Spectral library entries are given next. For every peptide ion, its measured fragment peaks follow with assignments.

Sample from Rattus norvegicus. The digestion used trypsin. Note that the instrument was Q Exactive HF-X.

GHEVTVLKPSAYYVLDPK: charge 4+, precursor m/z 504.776
201.120/31
209.130/26
213.160/20 [internal-VL]
226.150/121
227.140/16 [y2-17]
228.140/15
229.120/43 [internal-EV]
235.140/91
238.120/86 [internal-PSA-18]
244.170/999 [y2]
245.170/101
247.140/25
256.130/102 [internal-PSA]
257.130/16
263.140/47 [internal-YV]
267.110/14 [internal-HE]
299.060/47
301.060/51
306.120/38 [b3-18]
324.130/260 [b3]
327.130/14
328.190/36 [internal-VLD]
339.200/30
359.190/62 [y3]
361.020/15
384.220/51
391.200/61
392.140/15
395.200/29
412.220/14
417.030/36
418.990/29
419.190/78 [internal-PSAY]
423.200/94 [b4]
472.280/169 [y4]
491.250/22 [internal-YVLD]
502.270/16
524.240/71 [b5]
525.250/19
546.310/20
547.290/61
560.310/46 [b11^2]
571.350/167 [y5]
577.310/18
582.260/25 [internal-PSAYY]
593.310/15
595.320/14 [a6]
605.300/102 [b6-18]
623.310/112 [b6]
628.350/16
637.330/25
641.850/28 [b12^2]
676.370/17
708.400/25
710.350/29
718.390/34 [b7-18]
732.390/18
734.410/79 [y6]
735.400/22
736.400/154 [b7]
753.420/20
759.440/15
864.500/24 [b8]
1027.550/16
Estimated probability: 99%

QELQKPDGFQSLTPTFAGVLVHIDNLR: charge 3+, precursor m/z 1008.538
201.120/154
211.140/96
230.110/130 [a2]
239.150/112
240.100/128 [b2-18]
240.130/184
242.150/212 [internal-LQ]
243.130/147
258.110/262 [b2]
270.110/93 [internal-PDG]
272.120/97
288.200/97 [y2]
321.170/154
328.160/109
346.170/100
349.170/136
353.180/123 [b3-18]
354.160/164 [b3-17]
371.190/229 [b3]
373.210/167
384.210/172 [y6^2]
402.250/408 [y3]
481.240/158 [b4-18]
482.230/160 [b4-17]
499.250/151 [b4]
517.270/221 [y4]
545.220/115
573.300/101 [internal-PTFAGV]
609.330/96 [b5-18]
620.800/99 [b11-18^2]
630.360/288 [y5]
644.270/145
673.330/100
677.370/86
719.360/123
728.370/150 [b13-17^2]
757.350/98
767.420/777 [y6]
776.440/313 [y14^2]
826.950/94 [y15^2]
827.450/107 [y15^2 iso1]
846.400/95
854.480/132
866.490/511 [y7]
872.490/103
873.470/145
974.500/117
975.490/87
979.570/531 [y8]
1078.640/119 [y9]
1116.600/88
1135.660/645 [y10]
1199.630/185
1206.700/399 [y11]
1244.690/699
1353.760/195 [y12]
1454.790/169 [y13]
1455.770/190
1456.740/102
1472.750/114 [b13]
1500.780/94
1501.800/159
1551.870/999 [y14]
1652.910/174 [y15]
Estimated probability: 99%

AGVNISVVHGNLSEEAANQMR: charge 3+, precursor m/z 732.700
200.140/315 [a3]
201.120/86
213.540/180
214.120/269 [internal-VN]
228.130/560 [b3]
237.130/114
251.100/107
260.200/331
261.200/92
271.140/176 [internal-GVN]
282.180/89
293.150/181
297.160/309
306.160/118 [y2]
321.140/95
325.150/122 [b4-17]
333.140/213
334.150/89
342.180/322 [b4]
343.170/120
359.270/138
395.240/95
396.220/183
410.240/197
423.240/143
427.270/132 [a5]
434.220/108 [y3]
438.230/100 [b5-17]
455.260/133 [b5]
548.260/278 [y4]
594.300/97
619.300/448 [y5]
690.350/999
690.860/402
705.370/207
707.380/159
720.320/188 [y13-17^2]
728.830/640 [y13^2]
778.370/109 [y14^2]
778.870/120 [y14^2 iso1]
809.300/102
819.380/508 [y7]
821.430/80
839.320/87
862.910/108 [y16-17^2]
871.420/523 [y16^2]
872.410/181
908.370/117
927.960/116 [y17^2]
928.470/176 [y17^2 iso1]
930.540/113
934.490/81
935.480/270
938.400/112
948.420/338 [y8]
984.980/187 [y18^2]
1035.450/511 [y9]
1059.590/279
1060.580/187
1148.540/137 [y10]
1262.580/170 [y11]
1302.600/84
1319.600/628 [y12]
1456.660/294 [y13]
Estimated probability: 99%

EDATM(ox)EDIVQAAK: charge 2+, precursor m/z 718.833
200.140/102 [y2-18]
213.090/73
214.050/215
217.080/167 [a2]
218.150/500 [y2]
227.070/357 [b2-18]
228.130/167
231.080/94 [internal-TM(ox)-18]
244.170/161
245.080/513 [b2]
249.090/277 [internal-TM(ox)]
252.100/100
270.110/217
277.090/140
288.200/375
289.190/691 [y3]
298.100/281 [b3-18]
299.170/103 [internal-VQA]
316.110/188 [b3]
320.130/91 [internal-ATM(ox)]
353.140/134
355.120/86
363.130/132
371.150/70
376.180/74
378.130/115
381.140/625
392.110/181 [internal-M(ox)ED]
399.150/418 [b4-18]
399.240/184
400.220/308 [y4-17]
417.160/71 [b4]
417.250/644 [y4]
436.180/79
477.200/76
478.760/134
493.160/130 [internal-TM(ox)ED]
516.310/499 [y5]
517.320/127
520.270/113
528.180/340
529.280/96
546.190/197 [b5-18]
552.270/98 [y10-18^2]
564.200/90 [b5]
587.800/105 [y11-18^2]
629.400/378 [y6]
668.830/143
675.240/91 [b6-18]
677.830/99
701.340/72
744.420/595 [y7]
772.250/85
790.250/96 [b7-18]
855.460/131 [y8-18]
873.470/999 [y8]
903.340/75 [b8-18]
956.500/344 [y9-64]
1020.500/408 [y9]
1021.490/181
1057.550/125 [y10-64]
1121.550/153 [y10]
1150.460/106
1192.600/108 [y11]
Estimated probability: 99%